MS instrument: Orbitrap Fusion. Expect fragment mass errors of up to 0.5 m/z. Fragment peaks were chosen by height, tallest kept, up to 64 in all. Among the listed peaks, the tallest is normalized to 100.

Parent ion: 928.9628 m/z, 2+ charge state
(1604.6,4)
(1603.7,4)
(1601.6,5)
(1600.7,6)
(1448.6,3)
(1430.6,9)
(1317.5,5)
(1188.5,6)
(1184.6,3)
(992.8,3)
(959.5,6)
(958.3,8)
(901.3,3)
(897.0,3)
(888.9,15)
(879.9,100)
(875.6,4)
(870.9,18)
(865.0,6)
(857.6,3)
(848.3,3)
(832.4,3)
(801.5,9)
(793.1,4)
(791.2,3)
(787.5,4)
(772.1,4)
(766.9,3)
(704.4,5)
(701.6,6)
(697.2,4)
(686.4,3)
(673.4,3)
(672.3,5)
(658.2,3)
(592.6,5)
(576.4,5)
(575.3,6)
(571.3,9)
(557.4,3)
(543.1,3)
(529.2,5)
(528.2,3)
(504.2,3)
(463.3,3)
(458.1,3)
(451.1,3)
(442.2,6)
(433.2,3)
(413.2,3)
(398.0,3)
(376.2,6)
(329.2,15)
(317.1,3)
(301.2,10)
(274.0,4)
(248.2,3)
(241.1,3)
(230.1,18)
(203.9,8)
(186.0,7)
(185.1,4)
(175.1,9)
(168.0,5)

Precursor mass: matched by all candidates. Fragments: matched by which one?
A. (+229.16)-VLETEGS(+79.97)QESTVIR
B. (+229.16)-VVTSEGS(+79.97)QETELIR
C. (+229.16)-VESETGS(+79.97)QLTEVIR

It is A, (+229.16)-VLETEGS(+79.97)QESTVIR. The counts of b and y ions that match are 10 for A, 5 for B and 5 for C.

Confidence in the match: very strong, 98%
Peaks accounted for:
175.1	y1
301.2	a1
329.2	b1
442.2	b2
451.1	y8-H3PO4^2+
557.4	y5-H2O
571.3	b3
575.3	y5
672.3	b4
673.4	b4 iso1
686.4	y6-H2O
704.4	y6
801.5	b5
832.4	y7
879.9	precursor-H3PO4^2+
901.3	y8-H3PO4
958.3	y9-H3PO4
959.5	y9-H3PO4 iso1
1184.6	b9-H3PO4
1188.5	y11-H3PO4
1317.5	y12-H3PO4
1430.6	y13-H3PO4